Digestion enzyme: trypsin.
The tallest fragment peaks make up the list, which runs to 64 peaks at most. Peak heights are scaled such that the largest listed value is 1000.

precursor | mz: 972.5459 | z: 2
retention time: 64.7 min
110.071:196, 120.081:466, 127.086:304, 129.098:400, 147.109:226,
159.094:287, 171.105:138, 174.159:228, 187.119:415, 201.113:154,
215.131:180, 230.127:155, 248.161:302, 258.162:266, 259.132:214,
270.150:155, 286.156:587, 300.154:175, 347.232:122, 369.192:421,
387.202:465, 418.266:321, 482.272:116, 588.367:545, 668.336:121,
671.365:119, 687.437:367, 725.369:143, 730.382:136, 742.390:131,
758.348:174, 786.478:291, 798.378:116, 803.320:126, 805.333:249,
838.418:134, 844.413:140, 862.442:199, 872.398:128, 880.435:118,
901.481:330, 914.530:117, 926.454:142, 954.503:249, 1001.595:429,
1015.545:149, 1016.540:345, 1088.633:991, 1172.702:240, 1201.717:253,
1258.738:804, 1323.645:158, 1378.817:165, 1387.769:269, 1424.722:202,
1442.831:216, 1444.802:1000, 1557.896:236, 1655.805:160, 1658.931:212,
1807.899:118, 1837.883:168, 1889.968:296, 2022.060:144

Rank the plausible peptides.
VWTLGEGLSSQVVGLAVTK [very high, 99%]

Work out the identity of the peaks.
159.094 (imm(W)) | 248.161 (y2) | 258.162 (a2) | 286.156 (b2) | 300.154 (internal LGE) | 347.232 (y3) | 369.192 (b3-H2O) | 387.202 (b3) | 418.266 (y4) | 482.272 (b4-H2O) | 588.367 (y6) | 668.336 (b6-H2O) | 687.437 (y7) | 725.369 (b7-H2O) | 1001.595 (y10) | 1088.633 (y11) | 1201.717 (y12) | 1258.738 (y13) | 1387.769 (y14) | 1444.802 (y15) | 1557.896 (y16) | 1658.931 (y17)